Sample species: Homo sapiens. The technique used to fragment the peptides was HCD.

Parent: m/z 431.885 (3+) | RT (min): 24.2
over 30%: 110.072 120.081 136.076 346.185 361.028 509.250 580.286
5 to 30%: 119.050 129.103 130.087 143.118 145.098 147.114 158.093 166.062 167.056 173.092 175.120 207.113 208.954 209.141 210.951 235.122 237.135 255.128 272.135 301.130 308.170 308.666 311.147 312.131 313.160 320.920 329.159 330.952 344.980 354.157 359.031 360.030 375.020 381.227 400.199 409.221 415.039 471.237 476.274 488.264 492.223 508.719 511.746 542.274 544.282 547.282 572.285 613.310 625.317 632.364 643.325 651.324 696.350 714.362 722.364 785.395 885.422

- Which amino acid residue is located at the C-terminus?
  Arginine, symbol R.

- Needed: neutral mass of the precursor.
  That works out to 1292.633 Da: (m/z − 1.00728) × 3.

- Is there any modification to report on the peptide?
  Modifications to report: none.

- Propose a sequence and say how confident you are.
  TAVHYAAAYGNR
Assignment confidence: secure

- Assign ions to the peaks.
  Imm-Y 136.076, y3 346.185, y4 509.250, Imm-H 110.072, y5 580.286, y8 885.422, y6 651.324, a2 145.098, y7 722.364, y1 175.120, b6 643.325, internal VH 237.135, b7 714.362, b4 409.221, b5 572.285, a4 381.227, b8 785.395, y3-NH3 329.159, y9++ 511.746, b2 173.092, internal HY 301.130, b6-H2O 625.317, y4-NH3 492.223, y4++ 255.128, y1-NH3 158.093, internal AVHY 471.237, internal VHY 400.199, y2-NH3 272.135, b7-H2O 696.350, b6-H2O++ 313.160, internal VH-CO 209.141